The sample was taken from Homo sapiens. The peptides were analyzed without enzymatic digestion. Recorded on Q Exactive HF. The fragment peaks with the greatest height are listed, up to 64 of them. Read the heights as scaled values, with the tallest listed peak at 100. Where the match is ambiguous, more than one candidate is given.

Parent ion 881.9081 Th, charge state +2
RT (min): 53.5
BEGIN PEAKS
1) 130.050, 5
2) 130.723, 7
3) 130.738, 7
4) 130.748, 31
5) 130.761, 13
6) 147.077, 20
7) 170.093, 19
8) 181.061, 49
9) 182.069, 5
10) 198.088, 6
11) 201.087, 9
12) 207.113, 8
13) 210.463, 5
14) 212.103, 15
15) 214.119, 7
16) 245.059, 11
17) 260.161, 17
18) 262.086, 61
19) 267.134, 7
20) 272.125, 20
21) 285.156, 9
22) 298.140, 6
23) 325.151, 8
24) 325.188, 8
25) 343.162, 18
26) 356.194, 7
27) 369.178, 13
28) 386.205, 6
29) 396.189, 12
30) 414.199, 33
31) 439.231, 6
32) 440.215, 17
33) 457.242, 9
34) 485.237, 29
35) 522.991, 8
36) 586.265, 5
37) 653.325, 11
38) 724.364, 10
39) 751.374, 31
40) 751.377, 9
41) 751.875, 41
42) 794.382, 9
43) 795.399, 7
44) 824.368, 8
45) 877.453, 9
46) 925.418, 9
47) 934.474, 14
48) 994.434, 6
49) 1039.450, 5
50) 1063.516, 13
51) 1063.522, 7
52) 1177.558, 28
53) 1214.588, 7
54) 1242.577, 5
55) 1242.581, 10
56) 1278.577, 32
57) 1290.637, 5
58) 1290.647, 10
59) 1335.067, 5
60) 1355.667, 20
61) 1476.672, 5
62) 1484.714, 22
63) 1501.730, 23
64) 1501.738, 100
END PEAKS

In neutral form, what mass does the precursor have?
1761.802 Da = 2 × (m/z − 1.00728).

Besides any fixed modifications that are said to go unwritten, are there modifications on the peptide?
Modifications to report: none.

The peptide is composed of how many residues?
The peptide has 19 residues.

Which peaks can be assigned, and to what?
267.134 y2+ +FT, 824.368 y7+, 1039.450 y10+ +ASG, 1278.577 y13+ +PAA, 201.087 b2+ +AE, 272.125 b3+ +A, 343.162 b4+ +A, 414.199 b5+ +A, 485.237 b6+ +A, 653.325 b8+ +PA, 724.364 b9+ +A, 795.399 b10+ +A, 325.151 b4-H2O+, 396.189 b5-H2O+, 386.205 a5+, 457.242 a6+, 214.119 int(AAA), 285.156 int(AAAA)

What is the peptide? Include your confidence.
- AEAAAAPAAASGPNQMSFT | confident, 99%

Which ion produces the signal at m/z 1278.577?
m/z 1278.577 corresponds to y13+, i.e. the last 13 residues (PAAASGPNQMSFT), charge 1+.

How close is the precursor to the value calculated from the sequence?
The m/z calculates to 881.9069, so the error is +1.4 ppm.

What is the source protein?
ATP synthase F(1) complex subunit delta, mitochondrial (ATP5F1D, P30049), residues 23 to 41.

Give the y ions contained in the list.
y2, y7, y10 and y13.